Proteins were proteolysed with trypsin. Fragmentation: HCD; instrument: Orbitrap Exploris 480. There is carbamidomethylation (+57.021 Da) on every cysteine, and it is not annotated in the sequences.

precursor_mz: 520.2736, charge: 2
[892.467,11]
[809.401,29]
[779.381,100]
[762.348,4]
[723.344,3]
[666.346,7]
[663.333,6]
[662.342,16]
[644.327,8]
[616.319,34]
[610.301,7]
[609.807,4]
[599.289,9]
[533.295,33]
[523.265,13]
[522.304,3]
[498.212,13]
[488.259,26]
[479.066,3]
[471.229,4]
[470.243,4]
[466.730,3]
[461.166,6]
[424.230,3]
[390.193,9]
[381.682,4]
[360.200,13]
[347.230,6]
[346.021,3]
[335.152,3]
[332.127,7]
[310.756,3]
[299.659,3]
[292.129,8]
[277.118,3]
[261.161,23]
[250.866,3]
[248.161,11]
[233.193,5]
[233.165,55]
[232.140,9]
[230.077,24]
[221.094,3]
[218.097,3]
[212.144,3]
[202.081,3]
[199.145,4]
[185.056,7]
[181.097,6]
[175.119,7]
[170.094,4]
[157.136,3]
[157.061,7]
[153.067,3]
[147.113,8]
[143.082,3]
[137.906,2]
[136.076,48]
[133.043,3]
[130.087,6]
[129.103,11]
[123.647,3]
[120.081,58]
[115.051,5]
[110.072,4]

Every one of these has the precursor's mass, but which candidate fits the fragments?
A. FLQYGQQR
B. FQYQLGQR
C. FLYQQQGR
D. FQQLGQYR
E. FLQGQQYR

FLYQQQGR, candidate C.

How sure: 0.99
Peak labels:
- F immonium, 120.08
- Y immonium, 136.08
- y1, 175.12
- y2, 232.14
- a2, 233.17
- b2, 261.16
- internal YQ, 292.13
- y3, 360.20
- y6-NH3 2+, 381.68
- y6 2+, 390.19
- y4-NH3, 471.23
- y4, 488.26
- y5-NH3, 599.29
- y5, 616.32
- y6-NH3, 762.35
- y6, 779.38
- y7, 892.47